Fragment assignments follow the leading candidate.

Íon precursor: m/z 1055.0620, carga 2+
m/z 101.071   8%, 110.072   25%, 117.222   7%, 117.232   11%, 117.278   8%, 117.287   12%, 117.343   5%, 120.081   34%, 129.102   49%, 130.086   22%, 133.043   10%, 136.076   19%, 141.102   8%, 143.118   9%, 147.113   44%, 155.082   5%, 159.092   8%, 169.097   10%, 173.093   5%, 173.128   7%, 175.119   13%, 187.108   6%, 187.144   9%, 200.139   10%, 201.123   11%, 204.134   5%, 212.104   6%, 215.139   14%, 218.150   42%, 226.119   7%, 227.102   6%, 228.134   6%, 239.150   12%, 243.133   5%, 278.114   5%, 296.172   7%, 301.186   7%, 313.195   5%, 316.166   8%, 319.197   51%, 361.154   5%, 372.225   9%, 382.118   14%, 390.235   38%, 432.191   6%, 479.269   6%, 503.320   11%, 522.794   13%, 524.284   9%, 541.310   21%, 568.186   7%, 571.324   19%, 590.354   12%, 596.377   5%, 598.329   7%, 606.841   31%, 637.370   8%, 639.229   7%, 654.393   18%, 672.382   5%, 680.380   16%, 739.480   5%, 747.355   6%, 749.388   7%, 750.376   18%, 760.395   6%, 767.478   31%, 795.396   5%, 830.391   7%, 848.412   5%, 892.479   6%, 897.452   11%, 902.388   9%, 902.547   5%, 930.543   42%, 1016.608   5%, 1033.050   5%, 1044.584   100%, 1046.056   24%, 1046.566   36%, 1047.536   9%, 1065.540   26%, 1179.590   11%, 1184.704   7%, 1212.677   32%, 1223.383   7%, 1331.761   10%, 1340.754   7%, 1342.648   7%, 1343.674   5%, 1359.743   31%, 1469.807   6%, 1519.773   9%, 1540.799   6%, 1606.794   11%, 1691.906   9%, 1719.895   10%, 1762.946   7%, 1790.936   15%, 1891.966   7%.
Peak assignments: 147.113: y_1 +K; 218.150: y_2 +A; 319.197: y_3 +T; 390.235: y_4 +A; 503.320: y_5 +L; 590.354: y_6 +S; 750.376: y_7 +C[Carbamidomethyl]; 897.452: y_8 +F; 1065.540: y_10 +PA; 1179.590: y_11 +N; 1342.648: y_12 +Y; 541.310: b_4; 654.393: b_5 +L; 767.478: b_6 +L; 930.543: b_7 +Y; 1044.584: b_8 +N; 571.324: b_9^2 +P; 1212.677: b_10 +A; 606.841: b_10^2; 1359.743: b_11 +F; 680.380: b_11^2; 1519.773: b_12 +C[Carbamidomethyl]; 760.395: b_12^2; 1606.794: b_13 +S; 1719.895: b_14 +L; 1790.936: b_15 +A; 1891.966: b_16 +T; 129.102: y_1-18; 130.086: y_1-17; 200.139: y_2-18; 201.123: y_2-17; 301.186: y_3-18; 372.225: y_4-18; 1047.536: y_10-18; 239.150: b_2-17; 524.284: b_4-17; 637.370: b_5-17; 598.329: b_10-17^2; 795.396: b_13-17^2; 739.480: a_6; 902.547: a_7; 1691.906: a_14; 1046.056: precursor-18^2; 141.102: internal PA-28; 155.082: internal AT-18; 169.097: internal PA; 173.093: internal AT; 212.104: internal NP; 278.114: internal YN; 316.166: internal PAF; 361.154: internal C[Carbamidomethyl]SL; 432.191: internal C[Carbamidomethyl]SLA; 120.081: immonium F; 133.043: immonium C(cam); 136.076: immonium Y; 1046.566: precursor-18^2 M+1
Match: VRVE[Carbamidomethyl]LLYNPAFC[Carbamidomethyl]SLATAK
Reliability: 0.35
Alternative assignments: [Carbamidomethyl]-VRVELLYNPAFC[Carbamidomethyl]SLATAK [0.15]
Observed mass: 2108.109 Da

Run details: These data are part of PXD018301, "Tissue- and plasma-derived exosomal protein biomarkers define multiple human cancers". Organisms in this study: Homo sapiens and Mus musculus. The sample: strain: 4T1 (breast cancer cell line); material: exosomes from cell culture supernatant; extract: sequential ultracentrifugation, tryptic digest. The sample was digested using trypsin. MS2 fragmentation method: HCD.